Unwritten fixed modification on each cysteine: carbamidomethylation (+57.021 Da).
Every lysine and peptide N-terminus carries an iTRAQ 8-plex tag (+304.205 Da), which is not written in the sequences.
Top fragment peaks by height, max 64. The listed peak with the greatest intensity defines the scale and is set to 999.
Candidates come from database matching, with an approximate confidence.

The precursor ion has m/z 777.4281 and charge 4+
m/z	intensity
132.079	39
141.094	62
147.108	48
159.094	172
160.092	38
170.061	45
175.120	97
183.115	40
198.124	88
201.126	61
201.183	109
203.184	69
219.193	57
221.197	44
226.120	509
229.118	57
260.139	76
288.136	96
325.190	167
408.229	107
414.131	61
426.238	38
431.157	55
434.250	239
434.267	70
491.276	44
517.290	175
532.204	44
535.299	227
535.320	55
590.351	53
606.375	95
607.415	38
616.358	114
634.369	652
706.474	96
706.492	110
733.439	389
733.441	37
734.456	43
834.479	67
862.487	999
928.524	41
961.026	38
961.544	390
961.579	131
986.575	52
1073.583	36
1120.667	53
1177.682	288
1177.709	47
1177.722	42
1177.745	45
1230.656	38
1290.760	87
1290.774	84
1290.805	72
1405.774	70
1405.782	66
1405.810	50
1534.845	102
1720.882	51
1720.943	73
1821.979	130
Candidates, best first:
* ETVVEVPQVTWEDIGGLEDVKR: 0.99
Calculated mass: 3105.6808 Da
Precursor error: +0.8 ppm
Intensity explained: 76%
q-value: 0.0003
From protein: Transitional endoplasmic reticulum ATPase (Vcp, Q01853)
Protein positions: 466-487
Peak labels: 862.487 b5, 634.369 b3, 226.120 PQ internal, 961.544 b6, 733.439 b4, 1177.682 y8, 434.250 b1, 535.299 b2, 517.290 b2-H2O, 159.094 W immonium, 325.190 VPQ internal, 1821.979 y13, 616.358 b3-H2O, 706.492 y3, 1534.845 y11, 175.120 y1, 288.136 TW internal, 606.375 a3, 198.124 PQ-CO internal, 1290.774 y9, 260.139 TW-CO internal, 1720.943 y12, 1405.782 y10, 201.126 TV internal, 229.118 VE internal, 431.157 WED internal, 1120.667 y7, 532.204 TWED internal, 183.115 TV-H2O internal, 961.026 y14²⁺, 426.238 PQVT internal, 607.415 y2, 1073.583 y16²⁺

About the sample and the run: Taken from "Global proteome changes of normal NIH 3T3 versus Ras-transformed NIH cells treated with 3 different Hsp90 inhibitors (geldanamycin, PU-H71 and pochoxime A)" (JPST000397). The sample was sourced from Mus musculus. Conditions of this sample: material: cultured fibroblast cells; time: 24 h treatment; medium: DMEM with 10% fetal bovine serum; mixed in run: normal NIH-3T3 and Ras-transformed NIH-3T3 cells treated with vehicle (DMSO), geldanamycin, PU-H71 or pochoxime A. enzyme=trypsin. The spectra were recorded on TripleTOF 5600.